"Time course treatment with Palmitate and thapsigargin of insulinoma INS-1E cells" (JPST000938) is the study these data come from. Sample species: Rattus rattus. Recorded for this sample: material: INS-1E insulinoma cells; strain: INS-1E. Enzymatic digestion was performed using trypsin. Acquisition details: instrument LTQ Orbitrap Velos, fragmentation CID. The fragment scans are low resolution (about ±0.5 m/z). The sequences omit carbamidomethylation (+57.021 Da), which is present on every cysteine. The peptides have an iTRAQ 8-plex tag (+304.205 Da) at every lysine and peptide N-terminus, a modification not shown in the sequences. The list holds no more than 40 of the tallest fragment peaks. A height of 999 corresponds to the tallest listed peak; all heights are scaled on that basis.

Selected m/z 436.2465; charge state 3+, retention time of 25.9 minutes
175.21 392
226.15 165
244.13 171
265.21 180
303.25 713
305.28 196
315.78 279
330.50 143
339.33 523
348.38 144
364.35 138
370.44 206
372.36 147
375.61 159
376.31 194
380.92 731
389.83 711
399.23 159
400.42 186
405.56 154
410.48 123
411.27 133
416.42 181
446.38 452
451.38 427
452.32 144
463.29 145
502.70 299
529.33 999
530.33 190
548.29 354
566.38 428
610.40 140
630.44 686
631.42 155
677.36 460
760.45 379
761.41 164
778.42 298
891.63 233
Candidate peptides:
* ENETLIQR 99%
Molecular formula: C48[13C]7H95N16[15N]O19
Calculated monoisotopic mass: 1305.7195 Da
Cleavages seen: 6 of 7
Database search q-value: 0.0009
Neutral mass: 1305.718 Da
Residues the ladder does not order: E1-N2
Peak identities:
- y4, 529.33
- y2, 303.25
- b4^2, 389.83
- y5, 630.44
- b3^2, 339.33
- b3, 677.36
- b5^2, 446.38
- y1, 175.21
- b4-H2O, 760.45
- b2, 548.29
- b6^2, 502.70
- b4, 778.42
- y5^2, 315.78
- b5, 891.63
- y3, 416.42
- y4^2, 265.21
- b4-H2O M+1, 761.41
- y3-NH3, 399.23
- y5 M+1, 631.42